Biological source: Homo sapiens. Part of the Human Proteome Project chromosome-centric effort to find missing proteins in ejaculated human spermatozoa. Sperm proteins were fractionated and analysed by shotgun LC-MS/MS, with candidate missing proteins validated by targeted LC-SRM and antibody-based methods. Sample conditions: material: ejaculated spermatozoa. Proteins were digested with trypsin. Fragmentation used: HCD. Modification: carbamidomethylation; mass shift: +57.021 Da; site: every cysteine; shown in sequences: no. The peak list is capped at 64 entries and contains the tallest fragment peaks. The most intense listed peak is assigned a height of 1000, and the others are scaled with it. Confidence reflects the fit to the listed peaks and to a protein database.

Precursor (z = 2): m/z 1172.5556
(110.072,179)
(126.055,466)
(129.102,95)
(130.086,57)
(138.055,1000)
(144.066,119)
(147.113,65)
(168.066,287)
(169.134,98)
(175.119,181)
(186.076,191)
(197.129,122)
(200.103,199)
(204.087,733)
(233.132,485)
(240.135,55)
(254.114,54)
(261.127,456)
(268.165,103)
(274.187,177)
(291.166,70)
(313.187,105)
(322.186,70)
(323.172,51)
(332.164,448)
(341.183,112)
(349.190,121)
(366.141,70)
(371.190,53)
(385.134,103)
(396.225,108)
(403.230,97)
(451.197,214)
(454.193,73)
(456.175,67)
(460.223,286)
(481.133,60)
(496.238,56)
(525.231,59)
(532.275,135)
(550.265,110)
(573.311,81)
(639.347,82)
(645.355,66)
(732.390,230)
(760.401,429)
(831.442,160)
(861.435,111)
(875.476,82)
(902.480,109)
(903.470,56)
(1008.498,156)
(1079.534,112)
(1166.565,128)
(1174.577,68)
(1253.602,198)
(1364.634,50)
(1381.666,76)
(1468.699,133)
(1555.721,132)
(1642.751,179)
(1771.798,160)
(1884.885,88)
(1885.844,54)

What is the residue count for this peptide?
Residues: 21.

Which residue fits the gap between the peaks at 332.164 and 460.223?
Between the peaks lies a gap of 128.059, matching glutamine (Q), for which the residue mass is 128.059.

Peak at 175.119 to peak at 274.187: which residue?
Subtraction gives 99.068, which matches the residue mass of valine (V) (99.068).

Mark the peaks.
175.119 -> y1 | 197.129 -> b2-CH4SO | 233.132 -> a2 | 261.127 -> b2 | 268.165 -> b3-CH4SO | 274.187 -> y2 | 313.187 -> int(IAQ) | 332.164 -> b3 | 371.190 -> int(QIE) | 396.225 -> b4-CH4SO | 403.230 -> y3 | 460.223 -> b4 | 532.275 -> y4 | 573.311 -> b5 | 645.355 -> y5 | 732.390 -> y6 | 861.435 -> y7 | 1008.498 -> y8 | 1079.534 -> y9 | 1166.565 -> y10 | 1253.602 -> y11 | 1364.634 -> y12-NH3 | 1381.666 -> y12 | 1468.699 -> y13 | 1555.721 -> y14 | 1642.751 -> y15 | 1771.798 -> y16 | 1884.885 -> y17

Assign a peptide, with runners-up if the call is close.
M(ox)IAQIESSSQSSAFESLEEVR, high, 99%

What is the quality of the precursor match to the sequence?
The calculated m/z comes out at 1172.5523, for an error of +2.8 ppm.